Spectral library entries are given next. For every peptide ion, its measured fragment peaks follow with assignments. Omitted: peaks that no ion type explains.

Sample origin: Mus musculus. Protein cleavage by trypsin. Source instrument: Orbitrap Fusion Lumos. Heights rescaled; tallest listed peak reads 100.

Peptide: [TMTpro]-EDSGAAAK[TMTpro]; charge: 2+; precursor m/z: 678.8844
MZ=305.214|INT=59 intact tag
MZ=406.262|INT=25 a1
MZ=434.257|INT=30 b1
MZ=451.320|INT=100 y1
MZ=522.357|INT=38 y2
MZ=549.284|INT=44 b2
MZ=593.395|INT=25 y3
MZ=693.338|INT=17 b4
MZ=736.379|INT=22 a5
MZ=764.374|INT=49 b5
MZ=808.486|INT=17 y6
MZ=835.413|INT=39 b6
MZ=906.449|INT=25 b7
Certainty: 0.99